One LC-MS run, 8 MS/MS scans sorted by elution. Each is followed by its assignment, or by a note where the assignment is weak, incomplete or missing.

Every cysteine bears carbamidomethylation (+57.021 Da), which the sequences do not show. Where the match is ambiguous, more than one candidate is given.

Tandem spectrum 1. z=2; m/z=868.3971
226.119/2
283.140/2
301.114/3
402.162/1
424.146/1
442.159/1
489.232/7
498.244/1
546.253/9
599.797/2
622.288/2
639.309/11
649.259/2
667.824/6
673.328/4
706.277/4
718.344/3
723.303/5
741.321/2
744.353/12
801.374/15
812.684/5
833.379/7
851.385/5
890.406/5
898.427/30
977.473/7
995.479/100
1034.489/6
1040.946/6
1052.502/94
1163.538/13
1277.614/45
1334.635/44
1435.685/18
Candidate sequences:
1) NGETGPQGPPGPTGP(+15.99)GGDK (prob. 0.70)
Neutral mass: 1734.780 Da
Peak identities: {"y(5)": 489.232, "y(6) +G": 546.253, "y(8) +PT": 744.353, "y(9) +G": 801.374, "y(10) +P": 898.427, "y(11) +P": 995.479, "y(11)^2": 498.244, "y(12) +G": 1052.502, "y(14) +PQ": 1277.614, "y(14)^2": 639.309, "y(15) +G": 1334.635, "y(15)^2": 667.824, "y(16) +T": 1435.685, "y(16)^2": 718.344, "b(3) +NGE": 301.114, "b(4) +T": 402.162, "b(8)": 741.321, "y(11)-18": 977.473, "y(12)-18": 1034.489, "y(13)-17": 1163.538, "b(5)-17": 442.159, "b(8)-18": 723.303, "internal PQ": 226.119, "internal GPQ": 283.140}

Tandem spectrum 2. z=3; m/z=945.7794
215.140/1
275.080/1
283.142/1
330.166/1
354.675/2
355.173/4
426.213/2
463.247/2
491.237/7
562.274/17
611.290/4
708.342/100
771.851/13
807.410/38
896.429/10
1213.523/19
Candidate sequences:
1) IESSSSHVAEGETLDLNCVVPGQAHAQ (prob. 0.90)
Chemical formula: C117H187N35O45S
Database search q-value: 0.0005
Neutral mass: 2834.316 Da
Cleavage: one end was not made by the enzyme
Peak identities: {"y(3) +HAQ": 355.173, "y(4) +A": 426.213, "y(6) +GQ": 611.290, "y(7) +P": 708.342, "y(7)^2": 354.675, "y(8) +V": 807.410, "b(3) +IES": 330.166, "b(12)": 1213.523, "b(15)^2 +TLD": 771.851, "y(17)-17^2": 896.429, "a(2)": 215.140, "internal NC": 275.080, "internal PGQ": 283.142, "internal PGQAH": 491.237, "internal PGQAHA": 562.274}

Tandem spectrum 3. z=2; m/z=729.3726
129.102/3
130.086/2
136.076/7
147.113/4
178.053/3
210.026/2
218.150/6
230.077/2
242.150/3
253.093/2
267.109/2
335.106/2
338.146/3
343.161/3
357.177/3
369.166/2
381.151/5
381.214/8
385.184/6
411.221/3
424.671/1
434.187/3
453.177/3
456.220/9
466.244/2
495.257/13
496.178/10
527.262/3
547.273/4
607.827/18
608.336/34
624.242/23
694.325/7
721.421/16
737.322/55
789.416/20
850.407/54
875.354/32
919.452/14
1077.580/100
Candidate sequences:
1) (+43.01)-AEHDQLLLNYAK (prob. 0.90)
Chemical formula: C64H100N18O21
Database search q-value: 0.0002
Neutral mass: 1456.731 Da
Peak identities: {"y(1) +K": 147.113, "y(2) +A": 218.150, "y(3) +Y": 381.214, "y(4) +N": 495.257, "y(5) +L": 608.336, "y(6) +L": 721.421, "y(10)^2": 607.827, "b(3) +(+43.01)-AEH": 381.151, "b(4) +D": 496.178, "b(5) +Q": 624.242, "b(6) +L": 737.322, "b(6)^2": 369.166, "b(7) +L": 850.407, "y(1)-18": 129.102, "y(1)-17": 130.086, "internal QL": 242.150, "internal HD": 253.093, "internal EH": 267.109, "internal DQL": 357.177, "immonium Y": 136.076}

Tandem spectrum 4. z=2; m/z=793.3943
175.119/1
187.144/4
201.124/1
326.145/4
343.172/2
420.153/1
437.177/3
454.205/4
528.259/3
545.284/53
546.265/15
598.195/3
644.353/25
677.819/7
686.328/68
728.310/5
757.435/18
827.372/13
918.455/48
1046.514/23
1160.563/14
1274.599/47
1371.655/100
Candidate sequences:
1) TLPGGNQ(+0.98)CIVPICR (prob. 0.85)
Chemical formula: C66H112N20O21S2
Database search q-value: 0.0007
Neutral mass: 1584.774 Da
Peak identities: {"y(1) +R": 175.119, "y(4) +PIC": 545.284, "y(5) +V": 644.353, "y(6) +I": 757.435, "y(8) +Q(+0.98)C": 1046.514, "y(9) +N": 1160.563, "y(11) +GG": 1274.599, "y(12) +P": 1371.655, "y(12)^2": 686.328, "y(4)-17": 528.259, "y(12)-17^2": 677.819, "a(2)": 187.144, "internal PGGN": 326.145}

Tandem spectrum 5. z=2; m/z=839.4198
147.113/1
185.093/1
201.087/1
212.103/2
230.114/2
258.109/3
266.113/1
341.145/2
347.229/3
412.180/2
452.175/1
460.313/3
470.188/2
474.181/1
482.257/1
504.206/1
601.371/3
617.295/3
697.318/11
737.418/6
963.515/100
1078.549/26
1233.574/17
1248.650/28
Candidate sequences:
1) QTAEGLDPENYLSIK (prob. 0.99)
Chemical formula: C73H116N18O27
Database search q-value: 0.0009
Neutral mass: 1676.825 Da
Cleavage: one end was not made by the enzyme
Peak identities: {"y(1) +K": 147.113, "y(3) +SI": 347.229, "y(4) +L": 460.313, "y(6) +NY": 737.418, "y(8) +PE": 963.515, "y(8)^2": 482.257, "y(9) +D": 1078.549, "y(11) +GL": 1248.650, "b(2) +QT": 230.114, "b(2)-18": 212.103, "b(4)-18": 412.180, "b(5)-17": 470.188, "b(7)-18": 697.318, "internal AE": 201.087, "internal AEG": 258.109, "internal PEN": 341.145, "internal PENY": 504.206, "internal PENYL": 617.295}

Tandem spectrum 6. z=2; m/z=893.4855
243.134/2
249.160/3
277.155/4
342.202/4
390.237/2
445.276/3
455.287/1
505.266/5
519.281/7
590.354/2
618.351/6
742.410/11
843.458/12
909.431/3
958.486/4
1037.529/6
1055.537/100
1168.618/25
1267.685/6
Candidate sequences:
1) YIIEVIPDTPAEAGGLK (prob. 0.99)
Chemical formula: C82H132N18O26
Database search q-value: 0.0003
Neutral mass: 1784.956 Da
Cleavage: one end was not made by the enzyme
Peak identities: {"y(5)": 445.276, "y(8) +PAE": 742.410, "y(9) +T": 843.458, "y(10) +D": 958.486, "y(11) +P": 1055.537, "y(12) +I": 1168.618, "y(13) +V": 1267.685, "b(2) +YI": 277.155, "b(3) +I": 390.237, "b(4) +E": 519.281, "b(5) +V": 618.351, "y(11)-18": 1037.529, "a(2)": 249.160, "a(5)": 590.354, "internal IE": 243.134, "internal IEV": 342.202, "internal IIEV": 455.287}

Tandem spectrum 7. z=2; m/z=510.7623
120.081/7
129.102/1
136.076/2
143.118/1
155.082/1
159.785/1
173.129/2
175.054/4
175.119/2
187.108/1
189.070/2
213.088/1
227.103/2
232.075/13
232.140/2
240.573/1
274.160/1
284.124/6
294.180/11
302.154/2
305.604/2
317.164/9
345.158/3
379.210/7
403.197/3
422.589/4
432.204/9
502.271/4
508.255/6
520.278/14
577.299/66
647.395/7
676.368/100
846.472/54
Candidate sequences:
1) (+43.01)-MGIVGPEFK (prob. 0.90)
Chemical formula: C46H73N11O13S
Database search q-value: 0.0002
Neutral mass: 1019.510 Da
Peak identities: {"y(2) +FK": 294.180, "y(4) +PE": 520.278, "y(5) +G": 577.299, "y(6) +V": 676.368, "y(8) +GI": 846.472, "b(1) +(+43.01)-M": 175.054, "b(2) +G": 232.075, "b(3) +I": 345.158, "y(1)-18": 129.102, "y(4)-18": 502.271, "a(3)": 317.164, "internal GP": 155.082, "internal PE": 227.103, "internal GPE": 284.124, "immonium F": 120.081}

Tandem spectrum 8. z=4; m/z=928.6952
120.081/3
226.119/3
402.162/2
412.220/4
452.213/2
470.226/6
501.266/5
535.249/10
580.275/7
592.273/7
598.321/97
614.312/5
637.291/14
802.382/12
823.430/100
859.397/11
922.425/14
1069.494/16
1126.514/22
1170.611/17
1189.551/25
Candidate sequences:
1) TGDAGPVGPP(+15.99)GP(+15.99)PGP(+15.99)P(+15.99)GPPGPPSAGFDFSFLPQPPQEK (prob. 0.30)
Neutral mass: 3710.752 Da
Peak identities: {"y(4)": 501.266, "y(5) +P": 598.321, "y(7) +PQ": 823.430, "y(7)^2": 412.220, "y(10) +SFL": 1170.611, "b(5)": 402.162, "b(11)": 922.425, "b(14) +P(+15.99)PG": 1189.551, "b(7)-18": 580.275, "b(8)-18": 637.291, "internal PQ": 226.119, "internal PPQE": 452.213, "internal PP(+15.99)GP(+15.99)PG": 535.249, "immonium F": 120.081}

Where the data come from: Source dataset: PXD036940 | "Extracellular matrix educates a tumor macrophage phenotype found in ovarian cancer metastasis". Sample source (organism): Homo sapiens. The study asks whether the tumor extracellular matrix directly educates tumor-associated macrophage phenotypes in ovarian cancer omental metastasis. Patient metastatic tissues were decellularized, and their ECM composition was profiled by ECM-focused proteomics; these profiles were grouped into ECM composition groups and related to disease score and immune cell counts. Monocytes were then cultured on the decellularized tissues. The sample: clinical group: ovarian cancer metastasis; extract: ECM enrichment, urea solubilization, trypsin digest. Digestion protease: trypsin. Mass spectrometer used: Q Exactive.